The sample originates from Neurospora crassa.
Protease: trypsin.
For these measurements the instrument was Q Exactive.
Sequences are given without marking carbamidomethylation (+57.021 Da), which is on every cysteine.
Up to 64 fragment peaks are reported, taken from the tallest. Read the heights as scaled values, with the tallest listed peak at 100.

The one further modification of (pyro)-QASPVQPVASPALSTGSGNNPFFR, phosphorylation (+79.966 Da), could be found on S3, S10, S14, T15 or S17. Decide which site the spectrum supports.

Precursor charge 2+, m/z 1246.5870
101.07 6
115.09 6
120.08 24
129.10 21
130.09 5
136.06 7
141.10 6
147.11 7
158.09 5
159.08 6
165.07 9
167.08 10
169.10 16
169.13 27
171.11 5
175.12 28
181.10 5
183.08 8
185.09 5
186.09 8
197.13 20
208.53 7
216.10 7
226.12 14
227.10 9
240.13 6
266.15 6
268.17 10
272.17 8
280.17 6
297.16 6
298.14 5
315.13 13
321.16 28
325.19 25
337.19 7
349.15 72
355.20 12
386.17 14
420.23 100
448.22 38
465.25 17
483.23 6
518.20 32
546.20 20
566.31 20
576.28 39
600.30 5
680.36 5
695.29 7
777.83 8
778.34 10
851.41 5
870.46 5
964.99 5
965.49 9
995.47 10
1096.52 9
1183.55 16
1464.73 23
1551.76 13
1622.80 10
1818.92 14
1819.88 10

It is S3, and not S10, that fits b5 at 546.20, y15 at 1551.76 and y18 at 1818.92. S3 fits b5 at 546.20, y11 at 1183.55 and y14 at 1464.73; the alternative, S14, fails to. Placement on S3 fits b5 at 546.20, y11 at 1183.55 and y14 at 1464.73; placement on T15 does not. Answer: S3 ((pyro)-QAS(ph)PVQPVASPALSTGSGNNPFFR).

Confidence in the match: secure, 99%
Peaks accounted for: imm(Q) = 101.07, imm(F) = 120.08, int. PA-CO = 141.10, y1-NH3 = 158.09, int. AS = 159.08, b2-H2O = 165.07, int. SP-H2O = 167.08, int. PA = 169.10, int. PV-CO = 169.13, int. VA = 171.11, y1 = 175.12, b2 = 183.08, int. SP = 185.09, int. PV = 197.13, int. QP = 226.12, int. PVA = 268.17, int. PVQ = 325.19, b4-H3PO4 = 349.15, int. PVAS = 355.20, b5-H3PO4 = 448.22, a5 = 518.20, b5 = 546.20, y4 = 566.31, b6-H3PO4 = 576.28, y5 = 680.36, y7 = 851.41, y19-H2O(2+) = 964.99, y19-H2O(2+) isotope = 965.49, y9 = 995.47, y10 = 1096.52, y11 = 1183.55, y14 = 1464.73, y15 = 1551.76, y16 = 1622.80, y18 = 1818.92